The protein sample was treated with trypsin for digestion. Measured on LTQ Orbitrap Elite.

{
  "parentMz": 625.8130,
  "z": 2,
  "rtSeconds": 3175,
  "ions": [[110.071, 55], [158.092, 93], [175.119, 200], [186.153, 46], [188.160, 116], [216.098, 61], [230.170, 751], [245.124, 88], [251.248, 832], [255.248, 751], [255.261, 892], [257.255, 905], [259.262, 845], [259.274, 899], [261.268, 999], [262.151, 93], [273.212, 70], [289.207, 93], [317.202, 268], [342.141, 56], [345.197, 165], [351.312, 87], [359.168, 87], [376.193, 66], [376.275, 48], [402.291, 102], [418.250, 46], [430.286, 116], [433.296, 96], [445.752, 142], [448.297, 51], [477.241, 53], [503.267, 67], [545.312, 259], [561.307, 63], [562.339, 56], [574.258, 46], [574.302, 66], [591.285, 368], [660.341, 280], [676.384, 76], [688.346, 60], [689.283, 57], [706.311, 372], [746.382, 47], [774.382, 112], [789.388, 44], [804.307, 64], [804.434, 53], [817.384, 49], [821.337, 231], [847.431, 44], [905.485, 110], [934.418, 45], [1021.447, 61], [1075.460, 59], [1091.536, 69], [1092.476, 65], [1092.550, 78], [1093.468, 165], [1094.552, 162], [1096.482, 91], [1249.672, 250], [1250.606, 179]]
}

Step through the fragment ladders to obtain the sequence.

The precursor is at m/z 625.8130, its charge is 2+, and its neutral mass is 1249.611 Da.

Starting from water plus a proton (19.018), the y series reads from the C-terminus:
y1 175.119: +156.101 = R
y2 262.151: +87.032 = S
y3 376.193: +114.042 = N
y4 477.241: +101.048 = T
y5 591.285: +114.044 = N
y6 706.311: +115.026 = D
y7 821.337: +115.026 = maybe D
y8 934.418: +113.081 = L/I
Step from the final y ion to the whole peptide (MH+): 316.20 = S with the terminal +229.16

b ions in order from the N-terminus, measured from a proton (1.007):
b1 317.202: +316.195 = S with the terminal +229.16
b2 430.286: +113.084 = L/I
b3 545.312: +115.026 = maybe D
b4 660.341: +115.029 = D
b5 774.382: +114.041 = N

Partial sequence: (tmt)-SL(115.026 Da)DNTNSR. Each L may be isoleucine.

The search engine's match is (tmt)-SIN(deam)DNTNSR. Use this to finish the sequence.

The gap of 115.026 is N(deam), calculated 115.027.
Its calculated mass is 1249.610 Da, and the precursor gives 1249.611.

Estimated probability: 0.99
Fragment assignments:
- 158.092: y1-NH3+
- 175.119: y1+
- 230.170: whole tag
- 245.124: y2-NH3+
- 262.151: y2+
- 289.207: a1+
- 317.202: b1+
- 359.168: y3-NH3+
- 376.193: y3+
- 402.291: a2+
- 430.286: b2+
- 477.241: y4+
- 545.312: b3+
- 574.258: y5-NH3+
- 591.285: y5+
- 660.341: b4+
- 689.283: y6-NH3+
- 706.311: y6+
- 746.382: a5+
- 774.382: b5+
- 804.307: y7-NH3+
- 821.337: y7+
- 934.418: y8+